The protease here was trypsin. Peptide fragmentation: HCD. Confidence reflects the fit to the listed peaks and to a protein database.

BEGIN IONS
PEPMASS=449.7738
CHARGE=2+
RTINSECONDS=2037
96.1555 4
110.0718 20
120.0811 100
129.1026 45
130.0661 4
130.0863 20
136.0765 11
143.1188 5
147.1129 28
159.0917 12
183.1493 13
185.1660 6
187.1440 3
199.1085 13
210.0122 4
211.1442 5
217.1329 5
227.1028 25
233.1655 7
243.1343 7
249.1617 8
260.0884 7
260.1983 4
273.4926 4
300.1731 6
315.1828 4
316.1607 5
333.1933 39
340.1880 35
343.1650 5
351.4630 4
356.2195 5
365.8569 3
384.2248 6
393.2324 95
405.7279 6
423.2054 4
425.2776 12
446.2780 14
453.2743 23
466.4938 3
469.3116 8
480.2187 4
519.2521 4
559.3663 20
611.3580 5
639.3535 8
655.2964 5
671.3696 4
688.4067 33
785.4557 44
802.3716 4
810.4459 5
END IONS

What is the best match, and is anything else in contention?
LPELIWK
Confidence: 0.99
Other possibilities: none found

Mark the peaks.
393.23 is y6²⁺, 129.10 is y1-H2O, 785.46 is y6, 333.19 is y2, 340.19 is b3, 688.41 is y5, 147.11 is y1, 227.10 is int. PE, 453.27 is b4, 559.37 is y4, 130.09 is y1-NH3, 446.28 is y3, 183.15 is a2, 199.11 is int. PE-CO, 425.28 is a4, 159.09 is Imm-W, 639.35 is int. PELIW, 243.13 is int. EL, 300.17 is int. IW, 384.22 is y6-H2O²⁺, 211.14 is b2, 316.16 is y2-NH3, 356.22 is int. ELI, 315.18 is y2-H2O, 671.37 is y5-NH3

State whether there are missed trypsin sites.
The peptide contains none.

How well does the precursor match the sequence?
The theoretical m/z is 449.7735, which gives an error of +0.7 ppm.

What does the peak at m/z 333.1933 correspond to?
Peak at m/z 333.1933, assigned y2: the last 2 residues (WK), charge 1+.